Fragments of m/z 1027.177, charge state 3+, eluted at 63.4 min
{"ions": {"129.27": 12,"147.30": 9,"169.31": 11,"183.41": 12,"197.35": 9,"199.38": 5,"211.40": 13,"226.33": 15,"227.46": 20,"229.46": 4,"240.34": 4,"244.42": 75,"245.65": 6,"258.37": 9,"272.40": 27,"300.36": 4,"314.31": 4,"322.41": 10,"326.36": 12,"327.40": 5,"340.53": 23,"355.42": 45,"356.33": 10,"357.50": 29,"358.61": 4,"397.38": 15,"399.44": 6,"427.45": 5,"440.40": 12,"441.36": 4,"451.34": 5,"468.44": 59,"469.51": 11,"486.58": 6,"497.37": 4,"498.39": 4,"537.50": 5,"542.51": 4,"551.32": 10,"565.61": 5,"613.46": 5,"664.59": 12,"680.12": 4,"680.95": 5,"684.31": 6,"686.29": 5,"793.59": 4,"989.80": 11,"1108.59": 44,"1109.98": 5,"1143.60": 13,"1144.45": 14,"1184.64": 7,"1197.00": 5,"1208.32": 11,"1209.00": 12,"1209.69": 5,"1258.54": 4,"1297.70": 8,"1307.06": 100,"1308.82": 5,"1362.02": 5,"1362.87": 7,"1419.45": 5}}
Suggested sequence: LPEQPVEAPSEIADSSMTRPQ(deam)ESLELPK, probability 35%; LPEQPVEAPSEIADSSMTRPQESLELPK picked at isotope +1, probability 5%; something else, probability 60%
The 1 Da shift has two readings: isotope or deamidation.
Measured neutral mass: 3078.509 Da
Fragment annotation (best match):
- 147.30: y1 +K
- 244.42: y2 +P
- 357.50: y3 +L
- 486.58: y4 +E
- 300.36: y5²⁺ +L
- 1108.59: y20²⁺
- 1144.45: y21²⁺ +A
- 1209.00: y22²⁺ +E
- 1258.54: y23²⁺ +V
- 1307.06: y24²⁺ +P
- 989.80: y27³⁺ +PEQ
- 211.40: b2 +LP
- 468.44: b4 +EQ
- 565.61: b5 +P
- 664.59: b6 +V
- 793.59: b7 +E
- 397.38: b7²⁺
- 129.27: y1-H2O
- 226.33: y2-H2O
- 322.41: b3-H2O
- 451.34: b4-NH3
- 183.41: a2
- 440.40: a4
- 537.50: a5
- 340.53: b3 or y3-NH3
- 358.61: y3 isotope

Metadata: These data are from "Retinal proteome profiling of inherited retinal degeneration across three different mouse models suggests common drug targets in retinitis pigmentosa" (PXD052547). This sample is of Mus musculus origin. Experimental condition: material: retina; genotype: RhoP23H/WT heterozygous; health: retinitis pigmentosa model (autosomal dominant). Proteins were proteolysed with trypsin. Note that the data were acquired on Orbitrap Fusion Lumos with HCD fragmentation. MS2 resolution: low (0.5 m/z tolerance).